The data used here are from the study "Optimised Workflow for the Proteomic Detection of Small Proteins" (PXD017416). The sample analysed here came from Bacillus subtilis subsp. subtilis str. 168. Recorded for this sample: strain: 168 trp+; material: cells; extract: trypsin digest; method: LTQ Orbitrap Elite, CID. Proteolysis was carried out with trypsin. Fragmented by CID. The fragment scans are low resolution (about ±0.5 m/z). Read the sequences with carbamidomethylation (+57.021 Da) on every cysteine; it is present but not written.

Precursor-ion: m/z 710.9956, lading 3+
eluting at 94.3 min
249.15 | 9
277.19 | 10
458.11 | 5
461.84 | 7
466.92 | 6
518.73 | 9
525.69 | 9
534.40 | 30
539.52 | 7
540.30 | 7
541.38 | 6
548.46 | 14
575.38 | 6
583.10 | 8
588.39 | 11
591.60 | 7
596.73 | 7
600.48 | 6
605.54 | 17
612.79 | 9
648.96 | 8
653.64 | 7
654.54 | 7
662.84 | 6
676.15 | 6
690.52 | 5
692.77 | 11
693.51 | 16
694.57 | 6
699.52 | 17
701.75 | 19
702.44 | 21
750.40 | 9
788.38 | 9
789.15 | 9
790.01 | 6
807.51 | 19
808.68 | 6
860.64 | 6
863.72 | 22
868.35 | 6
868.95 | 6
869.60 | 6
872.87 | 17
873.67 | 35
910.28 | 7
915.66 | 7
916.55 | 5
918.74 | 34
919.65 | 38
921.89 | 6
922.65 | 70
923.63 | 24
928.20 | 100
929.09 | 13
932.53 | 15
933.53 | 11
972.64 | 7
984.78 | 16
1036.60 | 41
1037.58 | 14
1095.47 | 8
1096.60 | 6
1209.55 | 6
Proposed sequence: YLEFHNQYNN(+0.98)GDEIFVK
Posterior probability: 0.98
Competing matches: n/a
Modified residues: deamidation on N10 | Matched intensity: 51% | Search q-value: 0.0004
Ion assignments: 750.40 [y6] | 807.51 [y7] | 922.65 [y8] | 461.84 [y8++] | 1036.60 [y9] | 518.73 [y9++] | 600.48 [y10++] | 863.72 [y14++] | 928.20 [y15++] | 984.78 [y16++] | 277.19 [b2] | 690.52 [b5] | 932.53 [b7] | 466.92 [b7++] | 1095.47 [b8] | 548.46 [b8++] | 1209.55 [b9] | 605.54 [b9++] | 662.84 [b10++] | 539.52 [b8-H2O++] | 249.15 [a2] | 808.68 [y7 iso1] | 923.63 [y8 iso1] | 933.53 [b7 iso1] | 1037.58 [y9 iso1] | 1096.60 [b8 iso1]